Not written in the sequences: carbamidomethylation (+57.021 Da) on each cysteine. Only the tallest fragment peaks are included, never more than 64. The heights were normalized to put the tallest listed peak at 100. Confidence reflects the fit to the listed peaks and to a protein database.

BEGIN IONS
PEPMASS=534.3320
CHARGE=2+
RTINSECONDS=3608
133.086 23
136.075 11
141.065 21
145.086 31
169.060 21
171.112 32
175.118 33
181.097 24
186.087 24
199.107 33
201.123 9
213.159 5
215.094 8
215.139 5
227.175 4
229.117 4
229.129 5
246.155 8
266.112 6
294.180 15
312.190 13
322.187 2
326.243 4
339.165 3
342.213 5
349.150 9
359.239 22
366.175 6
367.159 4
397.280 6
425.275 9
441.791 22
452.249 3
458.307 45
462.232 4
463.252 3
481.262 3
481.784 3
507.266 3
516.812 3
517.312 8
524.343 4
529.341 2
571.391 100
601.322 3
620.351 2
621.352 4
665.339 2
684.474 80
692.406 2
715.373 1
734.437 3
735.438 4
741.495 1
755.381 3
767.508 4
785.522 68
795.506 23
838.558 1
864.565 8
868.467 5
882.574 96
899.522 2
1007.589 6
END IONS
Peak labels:
175.118  y1
246.155  y2
359.239  y3
458.307  y4
571.391  y5
684.474  y6
785.522  y7
882.574  y8
441.791  y8^2
186.087  b2
229.129  y2-NH3
342.213  y3-NH3
767.508  y7-H2O
864.565  y8-H2O
169.060  b2-NH3
266.112  b3-NH3
366.175  b4-H2O
367.159  b4-NH3
171.112  int. PT-CO
181.097  int. PT-H2O
199.107  int. PT
213.159  int. LV
215.139  int. TI
227.175  int. IL
294.180  int. PTI-H2O
312.190  int. PTI
326.243  int. ILV
397.280  int. LVIA
425.275  int. PTIL
524.343  int. PTILV
Candidates: {"ANPTILVIAR": 0.99}
Modified residues: none; Calculated monoisotopic mass: 1066.6499 Da; Mass error: -0.4 ppm; Share of listed intensity explained: 77%; Bond coverage: 8 of 9; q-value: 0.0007; Residues whose order the peaks leave open: A1-N2

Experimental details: Enzymatic digestion was performed using trypsin. Source instrument: Q Exactive.